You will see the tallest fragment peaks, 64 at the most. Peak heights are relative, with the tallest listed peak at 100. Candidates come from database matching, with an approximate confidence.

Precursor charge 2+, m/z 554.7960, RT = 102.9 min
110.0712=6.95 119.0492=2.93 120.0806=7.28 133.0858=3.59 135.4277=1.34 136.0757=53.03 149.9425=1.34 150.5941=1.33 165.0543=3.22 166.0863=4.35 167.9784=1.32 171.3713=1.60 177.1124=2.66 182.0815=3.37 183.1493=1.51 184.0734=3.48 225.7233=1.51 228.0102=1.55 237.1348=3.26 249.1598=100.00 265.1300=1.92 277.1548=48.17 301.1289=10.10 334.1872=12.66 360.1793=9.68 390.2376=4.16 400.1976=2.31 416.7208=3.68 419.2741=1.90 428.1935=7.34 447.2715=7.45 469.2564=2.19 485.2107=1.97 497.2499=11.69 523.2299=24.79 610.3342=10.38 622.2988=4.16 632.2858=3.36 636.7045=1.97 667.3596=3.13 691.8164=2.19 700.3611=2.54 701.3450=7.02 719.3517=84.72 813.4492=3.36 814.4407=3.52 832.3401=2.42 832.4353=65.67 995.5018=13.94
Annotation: 110.0712 = immonium H, 120.0806 = immonium F, 136.0757 = immonium Y, 166.0863 = y1, 237.1348 = internal VH, 249.1598 = a2, 277.1548 = b2, 301.1289 = internal HY, 334.1872 = internal PVH, 360.1793 = y6++, 390.2376 = b3, 400.1976 = internal VHY, 416.7208 = y7++, 447.2715 = internal LPVH, 497.2499 = internal PVHY, 523.2299 = y4, 622.2988 = y5, 719.3517 = y6, 832.4353 = y7, 995.5018 = y8
Hits: {"LYLPVHYGF": "confident"}
Molecular formula: C57H77N11O12; Calculated monoisotopic mass: 1107.5753 Da; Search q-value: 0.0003; From protein: HEPACAM family member 2 (HEPACAM2, A8MVW5); Organism: Homo sapiens; Observed mass: 1107.577 Da

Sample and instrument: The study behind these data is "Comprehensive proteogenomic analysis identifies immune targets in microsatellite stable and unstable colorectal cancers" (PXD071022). The analysed material came from Homo sapiens. The sample: material: primary tumor tissue (colon); clinical group: mucinous adenocarcinoma; extract: HLA class I peptides (W6/32 immunoprecipitation). The spectra come from peptides that were not subjected to protease digestion. The measurements were made on Orbitrap Ascend.